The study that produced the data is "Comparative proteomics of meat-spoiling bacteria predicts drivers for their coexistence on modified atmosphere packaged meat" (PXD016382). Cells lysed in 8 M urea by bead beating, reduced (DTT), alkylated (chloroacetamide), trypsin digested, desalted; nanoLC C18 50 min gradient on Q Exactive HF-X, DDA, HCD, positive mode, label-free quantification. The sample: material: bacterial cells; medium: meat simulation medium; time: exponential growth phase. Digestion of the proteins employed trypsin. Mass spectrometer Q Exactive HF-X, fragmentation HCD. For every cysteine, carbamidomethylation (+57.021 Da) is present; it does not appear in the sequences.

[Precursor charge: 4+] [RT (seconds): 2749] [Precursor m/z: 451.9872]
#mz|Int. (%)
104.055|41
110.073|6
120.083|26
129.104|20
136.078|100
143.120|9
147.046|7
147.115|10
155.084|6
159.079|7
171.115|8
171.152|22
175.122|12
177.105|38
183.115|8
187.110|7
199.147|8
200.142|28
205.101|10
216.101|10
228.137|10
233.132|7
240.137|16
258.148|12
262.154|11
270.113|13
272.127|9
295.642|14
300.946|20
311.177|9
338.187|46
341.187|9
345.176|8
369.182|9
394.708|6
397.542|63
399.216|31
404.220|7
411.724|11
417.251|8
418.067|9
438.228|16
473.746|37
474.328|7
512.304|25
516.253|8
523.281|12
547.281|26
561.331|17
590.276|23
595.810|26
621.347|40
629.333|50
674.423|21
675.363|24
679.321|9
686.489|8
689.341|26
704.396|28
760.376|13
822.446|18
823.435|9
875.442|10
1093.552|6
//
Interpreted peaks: imm(M) = 104.06, imm(H) = 110.07, imm(Y) = 136.08, y1 = 175.12, int(VAS-H2O) = 240.14, int(VAS) = 258.15, y4 2+ = 295.64, y2 = 338.19, y5 2+ = 345.18, y6 2+ = 394.71, y7 2+ = 438.23, y8 2+ = 473.75, y9 2+ = 523.28, y4 = 590.28, b6 = 629.33, y5 = 689.34, b7 = 760.38, y7 = 875.44
Suggested sequence: KISANDMVASVVHDYR
Match confidence: very high, 99%
Also possible: none
Modifications: none | Molecular formula: C77H125N23O25S | Theoretical neutral mass: 1803.8938 Da | Bond coverage: 9 of 15 | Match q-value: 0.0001 | Source protein: DNA starvation/stationary phase protection protein (MX635_09865, A0AAW8RF10) | Residues: 91-106 | Protein's organism: Carnobacterium divergens | Neutral mass: 1803.920 Da | Residues whose order the peaks leave open: K1-D6, H13-D14